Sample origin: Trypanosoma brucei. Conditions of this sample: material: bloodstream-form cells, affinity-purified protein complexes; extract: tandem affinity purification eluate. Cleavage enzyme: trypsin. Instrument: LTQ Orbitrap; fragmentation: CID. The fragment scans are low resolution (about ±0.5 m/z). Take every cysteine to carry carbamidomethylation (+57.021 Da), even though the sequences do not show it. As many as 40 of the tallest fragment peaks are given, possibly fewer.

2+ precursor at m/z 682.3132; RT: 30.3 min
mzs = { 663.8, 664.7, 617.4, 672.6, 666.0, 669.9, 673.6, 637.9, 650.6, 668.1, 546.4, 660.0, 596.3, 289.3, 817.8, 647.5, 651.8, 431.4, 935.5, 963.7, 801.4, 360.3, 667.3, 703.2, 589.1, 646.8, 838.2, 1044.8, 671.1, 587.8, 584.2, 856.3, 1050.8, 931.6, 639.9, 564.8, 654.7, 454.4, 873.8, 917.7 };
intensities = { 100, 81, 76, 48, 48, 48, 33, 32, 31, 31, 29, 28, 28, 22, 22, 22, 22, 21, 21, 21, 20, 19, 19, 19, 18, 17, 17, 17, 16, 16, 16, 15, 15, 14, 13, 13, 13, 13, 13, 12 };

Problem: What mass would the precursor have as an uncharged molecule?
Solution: The value is 1362.612 Da, the product of (m/z − 1.00728) and 2.

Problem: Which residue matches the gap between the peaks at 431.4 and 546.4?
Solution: Subtraction gives 115.0, which matches the residue mass of aspartate (D) (115.0).

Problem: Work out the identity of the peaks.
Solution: 289.3 y(2) +NR, 360.3 y(3) +A, 431.4 y(4) +A, 546.4 y(5) +D, 617.4 y(6) +A, 931.6 y(9) +NEA, 1044.8 y(10) +L, 801.4 b(8)-NH3

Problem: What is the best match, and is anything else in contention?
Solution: TAM(ox)LNEAADAANR - 90%